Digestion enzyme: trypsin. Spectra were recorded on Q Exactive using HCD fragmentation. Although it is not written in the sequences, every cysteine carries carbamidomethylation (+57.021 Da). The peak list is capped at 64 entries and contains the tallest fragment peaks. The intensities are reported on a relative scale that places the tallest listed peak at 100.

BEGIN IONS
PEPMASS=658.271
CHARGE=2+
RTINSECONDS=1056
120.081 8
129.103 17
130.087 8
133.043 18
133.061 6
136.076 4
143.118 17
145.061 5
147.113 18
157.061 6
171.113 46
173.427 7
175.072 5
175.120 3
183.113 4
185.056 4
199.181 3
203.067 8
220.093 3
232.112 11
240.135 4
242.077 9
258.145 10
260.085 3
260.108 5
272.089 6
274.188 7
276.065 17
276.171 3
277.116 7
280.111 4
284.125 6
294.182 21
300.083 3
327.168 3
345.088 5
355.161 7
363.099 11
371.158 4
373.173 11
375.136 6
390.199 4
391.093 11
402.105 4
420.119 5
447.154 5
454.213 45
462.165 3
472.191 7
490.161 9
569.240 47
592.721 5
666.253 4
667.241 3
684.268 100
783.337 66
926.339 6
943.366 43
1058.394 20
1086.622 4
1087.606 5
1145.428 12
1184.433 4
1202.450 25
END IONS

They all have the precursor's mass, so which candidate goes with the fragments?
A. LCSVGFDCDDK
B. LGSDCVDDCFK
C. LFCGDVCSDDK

Option B. Matches among the b and y ions: 2 for A, 14 for B and 2 for C.

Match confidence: 99%
What each peak is: 684.268 y5; 783.337 y6; 569.240 y4; 171.113 b2; 454.213 y3; 943.366 y7; 1202.450 y10; 294.182 y2; 1058.394 y8; 147.113 y1; 133.043 Imm-C(cam); 143.118 a2; 276.065 int. DC; 129.103 y1-H2O; 1145.428 y9; 373.173 b4; 232.112 int. CV-CO; 391.093 int. DDC; 363.099 int. SDC; 258.145 b3; 490.161 int. DCVD; 203.067 int. SD; 130.087 y1-NH3; 120.081 Imm-F; 472.191 y7++; 355.161 b4-H2O; 926.339 y7-NH3; 375.136 int. DCV; 345.088 int. SDC-H2O; 175.072 int. SD-CO; 592.721 y10-H2O++; 145.061 int. GS; 420.119 int. GSDC; 260.108 int. CV; 666.253 y5-H2O; 185.056 int. SD-H2O; 240.135 b3-H2O; 1184.433 y10-H2O; 462.165 int. SDCV; 276.171 y2-H2O; 667.241 y5-NH3